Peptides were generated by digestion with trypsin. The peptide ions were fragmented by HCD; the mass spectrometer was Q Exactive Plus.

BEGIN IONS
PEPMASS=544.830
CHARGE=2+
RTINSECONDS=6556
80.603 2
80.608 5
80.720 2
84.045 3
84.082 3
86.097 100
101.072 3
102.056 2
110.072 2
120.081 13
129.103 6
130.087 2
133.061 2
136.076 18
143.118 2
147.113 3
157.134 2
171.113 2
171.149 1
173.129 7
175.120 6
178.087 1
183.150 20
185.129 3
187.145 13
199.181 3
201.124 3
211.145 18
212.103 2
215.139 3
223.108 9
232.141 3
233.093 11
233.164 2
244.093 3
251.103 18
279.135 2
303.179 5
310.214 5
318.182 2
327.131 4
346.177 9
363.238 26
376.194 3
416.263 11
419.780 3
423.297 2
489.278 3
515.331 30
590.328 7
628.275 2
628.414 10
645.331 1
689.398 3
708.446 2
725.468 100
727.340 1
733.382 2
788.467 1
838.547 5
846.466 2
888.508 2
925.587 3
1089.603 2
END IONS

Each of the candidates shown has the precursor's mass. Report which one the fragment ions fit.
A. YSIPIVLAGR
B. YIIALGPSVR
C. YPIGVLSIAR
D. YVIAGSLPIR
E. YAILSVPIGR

The answer is YSIPIVLAGR, option A.

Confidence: 99%
Fragment ions: 86.10 is immonium L/I, 725.47 is y7, 515.33 is y5, 363.24 is y7^2, 183.15 is int IP-CO, 251.10 is b2, 211.15 is int IP, 136.08 is immonium Y, 233.09 is b2-H2O, 416.26 is y4, 628.41 is y6, 223.11 is a2, 346.18 is b3-H2O, 173.13 is int SI-CO, 175.12 is y1, 303.18 is y3, 310.21 is int PIV, 838.55 is y8, 201.12 is int SI, 232.14 is y2, 925.59 is y9, 185.13 is int LA, 419.78 is y8^2, 708.45 is y7-NH3, 157.13 is int LA-CO, 423.30 is int IPIV